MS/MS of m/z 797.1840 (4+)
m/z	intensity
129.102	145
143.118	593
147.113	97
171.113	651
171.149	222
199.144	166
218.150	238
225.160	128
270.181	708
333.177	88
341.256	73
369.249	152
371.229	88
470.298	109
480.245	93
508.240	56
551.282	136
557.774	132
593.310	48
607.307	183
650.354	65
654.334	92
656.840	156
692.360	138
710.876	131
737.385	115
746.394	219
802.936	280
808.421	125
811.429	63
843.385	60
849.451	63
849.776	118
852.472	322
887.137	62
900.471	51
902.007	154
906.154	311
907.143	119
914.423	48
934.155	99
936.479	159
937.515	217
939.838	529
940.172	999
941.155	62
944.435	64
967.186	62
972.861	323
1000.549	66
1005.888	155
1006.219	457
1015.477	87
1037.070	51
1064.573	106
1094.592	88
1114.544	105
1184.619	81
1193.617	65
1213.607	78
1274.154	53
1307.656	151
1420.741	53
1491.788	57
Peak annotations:
m/z 147.113: y1
m/z 218.150: y2
m/z 333.177: y3
m/z 480.245: y4
m/z 551.282: y5
m/z 650.354: y6
m/z 737.385: y7
m/z 808.421: y8
m/z 936.479: y9
m/z 1064.573: y10
m/z 1193.617: y11
m/z 1307.656: y12
m/z 654.334: y12++
m/z 1420.741: y13
m/z 710.876: y13++
m/z 1491.788: y14
m/z 746.394: y14++
m/z 802.936: y15++
m/z 852.472: y16++
m/z 902.007: y17++
m/z 937.515: y18++
m/z 1037.070: y20++
m/z 1094.592: y21++
m/z 887.137: y25+++
m/z 171.113: b2
m/z 270.181: b3
m/z 369.249: b4
m/z 470.298: b5
m/z 1184.619: b12
m/z 656.840: b13++
m/z 692.360: b14++
m/z 129.102: y1-H2O
m/z 143.118: a2
m/z 341.256: a4
m/z 171.149: internal-VV-CO
m/z 199.144: internal-VV
m/z 371.229: internal-VTGL
Interpretation: AVVVTGLDDKDAQAVVLAINEKQASVAFDAK (99%)
Elemental formula: C140H233N37O47
Calculated monoisotopic mass: 3184.6980 Da
Mass error: +2.8 ppm
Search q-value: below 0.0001
Protein's organism: Cellulophaga lytica
Residues the ladder does not order: A1-V2, L7-K10

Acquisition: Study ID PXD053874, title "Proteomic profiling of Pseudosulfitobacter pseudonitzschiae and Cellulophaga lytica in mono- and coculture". Species in the dataset: Cellulophaga lytica and Pseudosulfitobacter pseudonitzschiae. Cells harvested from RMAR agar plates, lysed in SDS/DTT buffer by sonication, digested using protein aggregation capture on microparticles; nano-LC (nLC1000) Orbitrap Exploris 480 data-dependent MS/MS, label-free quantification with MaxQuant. Sample conditions: material: cells from agar colonies; medium: RMAR agar (1.2% agar). Cleaved with trypsin. The instrument in this experiment was Orbitrap Exploris 480; ions were fragmented by HCD.